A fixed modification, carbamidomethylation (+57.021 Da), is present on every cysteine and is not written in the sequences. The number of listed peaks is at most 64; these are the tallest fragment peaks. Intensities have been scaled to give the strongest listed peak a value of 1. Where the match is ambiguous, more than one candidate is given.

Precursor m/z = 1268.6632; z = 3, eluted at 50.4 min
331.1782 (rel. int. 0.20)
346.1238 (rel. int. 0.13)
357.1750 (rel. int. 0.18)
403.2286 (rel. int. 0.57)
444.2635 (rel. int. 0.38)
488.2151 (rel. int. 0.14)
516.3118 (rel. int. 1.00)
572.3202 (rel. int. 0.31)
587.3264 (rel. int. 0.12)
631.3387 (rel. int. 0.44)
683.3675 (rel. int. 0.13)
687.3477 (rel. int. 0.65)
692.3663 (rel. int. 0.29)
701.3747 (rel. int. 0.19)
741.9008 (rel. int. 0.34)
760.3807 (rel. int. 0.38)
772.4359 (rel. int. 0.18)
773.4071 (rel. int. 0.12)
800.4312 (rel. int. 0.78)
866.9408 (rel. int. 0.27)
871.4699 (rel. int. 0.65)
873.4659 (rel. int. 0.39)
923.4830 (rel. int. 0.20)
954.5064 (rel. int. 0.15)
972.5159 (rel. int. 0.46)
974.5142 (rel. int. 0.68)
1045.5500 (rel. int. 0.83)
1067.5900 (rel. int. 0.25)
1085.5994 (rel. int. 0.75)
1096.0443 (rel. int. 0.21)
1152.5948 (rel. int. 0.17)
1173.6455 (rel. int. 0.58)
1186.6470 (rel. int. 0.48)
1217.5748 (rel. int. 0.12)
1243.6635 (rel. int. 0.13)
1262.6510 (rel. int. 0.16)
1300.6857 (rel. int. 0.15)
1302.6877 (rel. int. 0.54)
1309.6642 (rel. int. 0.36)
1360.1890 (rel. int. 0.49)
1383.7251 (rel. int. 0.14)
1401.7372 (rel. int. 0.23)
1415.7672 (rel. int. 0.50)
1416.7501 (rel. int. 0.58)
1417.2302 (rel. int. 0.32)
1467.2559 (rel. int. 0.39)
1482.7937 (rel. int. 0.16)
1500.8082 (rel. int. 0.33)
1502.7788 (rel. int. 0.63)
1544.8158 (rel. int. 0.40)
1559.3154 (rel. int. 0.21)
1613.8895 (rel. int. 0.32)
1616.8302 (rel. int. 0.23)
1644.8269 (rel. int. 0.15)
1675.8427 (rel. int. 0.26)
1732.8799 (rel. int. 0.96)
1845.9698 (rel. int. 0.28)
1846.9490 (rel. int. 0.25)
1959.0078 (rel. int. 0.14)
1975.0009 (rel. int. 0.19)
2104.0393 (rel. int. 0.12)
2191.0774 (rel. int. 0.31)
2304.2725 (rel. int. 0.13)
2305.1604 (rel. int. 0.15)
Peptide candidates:
1. KAMLQDIATLTGGTVISEEIGMELEKATLEDLGQAK - 99%
Chemical formula: C163H279N41O58S2; Calculated monoisotopic mass: 3802.9584 Da; Error: +2.5 ppm; Intensity explained: 92%; Bonds covered: 30 of 35; Measured neutral mass: 3802.968 Da; Order taken from the database: K1-M3, G33-K36
Assignments:
516.31 y5+
1732.88 y16+
1045.55 y10+
800.43 b7+
1085.60 b10+
974.51 y9+
871.47 b8+
687.35 b6+
1502.78 y29++
1173.65 y11+
403.23 y4+
1302.69 y12+
1415.77 y13+
1360.19 y26++
1186.65 b11+
972.52 b9+
631.34 y6+
1544.82 y14+
873.47 y8+
1467.26 y28++
760.38 y7+
444.26 b4+
1309.66 y25++
741.90 b15-H2O++
1500.81 b15+
1613.89 b16+
2191.08 y20+
572.32 b5+
692.37 b14-H2O++
1845.97 y17+
866.94 y16++
1675.84 y15+
1067.59 b10-H2O+
1616.83 y31++
1401.74 b14+
1096.04 y20++
1559.32 y30++
331.18 b3+
923.48 y17++
701.37 b14++
1975.00 y18+
772.44 a7+
357.18 int LQD
1152.59 y21++
1482.79 b15-H2O+
1262.65 p-H2O+++
1300.69 b13+
1644.83 b31++
954.51 b9-H2O+
1383.73 b14-H2O+
1959.01 b19+
488.22 int MLQD
1243.66 b12+
346.12 int SEE
587.33 y11++
2104.04 y19+

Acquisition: The peptides result from digestion with trypsin. Fragmentation by HCD; spectra measured on Q Exactive.